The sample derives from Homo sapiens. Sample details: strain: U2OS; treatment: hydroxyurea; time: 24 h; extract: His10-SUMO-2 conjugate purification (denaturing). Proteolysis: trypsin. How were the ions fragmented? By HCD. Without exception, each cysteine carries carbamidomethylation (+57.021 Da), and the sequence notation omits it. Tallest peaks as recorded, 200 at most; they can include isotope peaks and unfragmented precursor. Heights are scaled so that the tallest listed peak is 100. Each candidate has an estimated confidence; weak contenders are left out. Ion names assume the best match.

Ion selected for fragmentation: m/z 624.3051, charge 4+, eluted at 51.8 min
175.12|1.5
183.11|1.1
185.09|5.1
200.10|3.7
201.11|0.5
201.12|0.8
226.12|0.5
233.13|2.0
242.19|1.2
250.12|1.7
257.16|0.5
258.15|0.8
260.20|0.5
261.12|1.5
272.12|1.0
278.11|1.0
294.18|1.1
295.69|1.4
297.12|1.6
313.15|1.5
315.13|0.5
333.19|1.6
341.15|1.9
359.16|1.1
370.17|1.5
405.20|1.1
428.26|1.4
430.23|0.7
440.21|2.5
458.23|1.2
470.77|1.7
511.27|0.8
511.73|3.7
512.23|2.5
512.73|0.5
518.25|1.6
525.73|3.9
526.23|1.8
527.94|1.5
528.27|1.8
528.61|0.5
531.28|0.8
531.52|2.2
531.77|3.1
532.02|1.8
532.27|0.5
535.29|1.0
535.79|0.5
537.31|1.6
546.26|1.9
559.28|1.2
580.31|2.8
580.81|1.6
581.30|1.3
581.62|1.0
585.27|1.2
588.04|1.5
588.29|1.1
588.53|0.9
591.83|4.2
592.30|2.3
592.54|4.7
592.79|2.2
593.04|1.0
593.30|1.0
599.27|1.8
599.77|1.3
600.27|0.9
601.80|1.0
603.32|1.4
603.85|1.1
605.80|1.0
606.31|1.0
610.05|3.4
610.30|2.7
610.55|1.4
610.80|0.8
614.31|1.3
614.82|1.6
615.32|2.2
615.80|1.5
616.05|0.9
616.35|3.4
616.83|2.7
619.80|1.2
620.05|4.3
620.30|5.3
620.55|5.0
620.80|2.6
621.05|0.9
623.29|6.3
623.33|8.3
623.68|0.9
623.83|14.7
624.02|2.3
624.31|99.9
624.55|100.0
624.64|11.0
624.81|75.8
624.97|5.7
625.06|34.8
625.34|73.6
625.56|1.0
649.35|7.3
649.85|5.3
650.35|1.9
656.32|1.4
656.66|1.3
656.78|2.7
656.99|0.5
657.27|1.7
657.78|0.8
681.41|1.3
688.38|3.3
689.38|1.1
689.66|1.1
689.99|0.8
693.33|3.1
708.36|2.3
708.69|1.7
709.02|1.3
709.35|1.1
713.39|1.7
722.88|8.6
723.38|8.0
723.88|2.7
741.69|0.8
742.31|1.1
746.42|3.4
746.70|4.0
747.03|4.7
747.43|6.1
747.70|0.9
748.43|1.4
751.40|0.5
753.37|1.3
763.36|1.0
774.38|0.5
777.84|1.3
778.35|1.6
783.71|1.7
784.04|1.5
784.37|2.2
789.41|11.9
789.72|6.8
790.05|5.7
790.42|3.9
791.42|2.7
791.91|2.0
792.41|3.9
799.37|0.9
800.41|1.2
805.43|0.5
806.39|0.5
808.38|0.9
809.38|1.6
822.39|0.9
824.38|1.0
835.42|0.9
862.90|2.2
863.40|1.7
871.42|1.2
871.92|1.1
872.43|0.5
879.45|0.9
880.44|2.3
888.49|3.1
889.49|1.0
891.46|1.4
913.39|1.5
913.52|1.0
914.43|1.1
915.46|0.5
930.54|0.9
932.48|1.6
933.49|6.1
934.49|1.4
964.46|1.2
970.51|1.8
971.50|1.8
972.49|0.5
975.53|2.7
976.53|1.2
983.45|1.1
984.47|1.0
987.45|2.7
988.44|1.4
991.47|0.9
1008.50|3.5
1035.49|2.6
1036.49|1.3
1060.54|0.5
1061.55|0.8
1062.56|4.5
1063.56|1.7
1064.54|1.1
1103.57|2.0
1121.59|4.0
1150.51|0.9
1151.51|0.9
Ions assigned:
y(1) 175.12
y(4) 428.26
y(8)^2+ 470.77
y(9)^2+ 535.29
y(10)^2+ 591.83
y(11)^2+ 649.35
y(12)^2+ 722.88
y(13)^3+ 527.94
y(14)^2+ 871.42
y(16)^3+ 656.32
y(17)^3+ 708.36
y(18)^3+ 746.70
y(20)^4+ 610.05
b(7) 753.37
b(8) 913.39
b(9)^2+ 525.73
b(10)^2+ 599.27
b(11)^2+ 656.78
b(13)^2+ 777.84
b(17)^3+ 689.66
y(14)-NH3^2+ 862.90
precursor-H2O^4+ 619.80
precursor-NH3^4+ 620.05
precursor^4+ 624.31
int(AQD) 315.13
b(9)^2+ iso1 526.23
y(13)^3+ iso1 528.27
y(13)^3+ iso2 528.61
y(9)^2+ iso1 535.79
b(10)^2+ iso1 599.77
b(10)^2+ iso2 600.27
y(20)^4+ iso1 610.30
y(20)^4+ iso2 610.55
precursor-NH3^4+ iso1 620.30
precursor-NH3^4+ iso2 620.55
precursor-NH3^4+ iso3 620.80
precursor^4+ iso1 624.55
precursor^4+ iso2 624.81
precursor^4+ iso3 625.06
y(11)^2+ iso1 649.85
y(11)^2+ iso2 650.35
y(16)^3+ iso1 656.66
y(16)^3+ iso2 656.99
b(17)^3+ iso1 689.99
y(17)^3+ iso1 708.69
y(17)^3+ iso2 709.02
y(17)^3+ iso3 709.35
y(12)^2+ iso1 723.38
y(12)^2+ iso2 723.88
y(18)^3+ iso1 747.03
b(13)^2+ iso1 778.35
y(14)-NH3^2+ iso1 863.40
y(14)^2+ iso1 871.92
y(14)^2+ iso2 872.43
Possible identities:
  GAQDRPQCHFDIEINREPVGR (prob. 99%)
Modified residues: only the fixed ones
Elemental formula: C104H164N36O34S
Theoretical neutral mass: 2493.1931 Da
Precursor error: -0.7 ppm
Bonds covered: 13 of 20
From protein: NK-tumor recognition protein (NKTR, P30414)
Taxon: Homo sapiens
Residues the ladder does not order: A2-Q3, P6-Q7, I14-E17, P18-G20